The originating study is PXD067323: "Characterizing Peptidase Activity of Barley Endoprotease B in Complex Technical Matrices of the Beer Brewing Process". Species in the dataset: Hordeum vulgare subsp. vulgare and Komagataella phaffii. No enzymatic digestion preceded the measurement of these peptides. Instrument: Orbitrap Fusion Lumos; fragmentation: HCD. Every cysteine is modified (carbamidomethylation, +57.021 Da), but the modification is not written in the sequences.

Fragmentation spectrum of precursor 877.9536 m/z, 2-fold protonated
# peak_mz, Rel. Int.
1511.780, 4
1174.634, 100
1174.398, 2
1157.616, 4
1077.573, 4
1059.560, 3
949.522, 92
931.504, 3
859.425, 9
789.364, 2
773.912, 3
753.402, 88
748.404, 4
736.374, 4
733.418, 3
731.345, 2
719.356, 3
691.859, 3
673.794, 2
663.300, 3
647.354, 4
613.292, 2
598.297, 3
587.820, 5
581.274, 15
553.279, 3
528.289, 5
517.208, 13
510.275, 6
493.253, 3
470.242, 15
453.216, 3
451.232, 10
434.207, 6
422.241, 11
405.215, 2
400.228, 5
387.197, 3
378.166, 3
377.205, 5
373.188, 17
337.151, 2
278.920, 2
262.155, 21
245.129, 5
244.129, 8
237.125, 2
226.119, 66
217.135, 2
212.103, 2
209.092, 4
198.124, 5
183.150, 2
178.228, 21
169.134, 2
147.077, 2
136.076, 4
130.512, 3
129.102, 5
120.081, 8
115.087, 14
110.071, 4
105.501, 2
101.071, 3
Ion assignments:
147.077	y1 +Q
244.129	y2 +P
400.228	y3 +R
528.289	y4 +Q
753.402	y6 +PQ
949.522	y8 +PV
1077.573	y9 +Q
1174.634	y10 +P
587.820	y10++
773.912	y13++ +FPQ
209.092	b2 +(pyro)-QP
453.216	b4 +FP
581.274	b5 +Q
1511.780	b13
226.119	y2-H2O
736.374	y6-NH3
1157.616	y10-NH3
691.859	y12-NH3++
789.364	b7-NH3
553.279	a5
217.135	internal PF-CO
245.129	internal PF
373.188	internal FPQ
422.241	internal PQPV
451.232	internal PQPQ
470.242	internal PFPQ
647.354	internal PQPQPV
101.071	imm(Q)
120.081	imm(F)
Proposed sequence: (pyro)-QPFPQPQPVPQQRPQ
Certainty: 99%
Modifications: cyclisation to pyroglutamate on the N-terminus
Molecular formula: C80H119N23O22
Calculated mass: 1753.8900 Da
Error: +1.5 ppm
Bond coverage: 10 of 14
Taxon: Hordeum vulgare
Neutral mass: 1753.893 Da
Order not fixed by the main ion series: Q1-P2, F3-P4, P8-V9, P10-Q11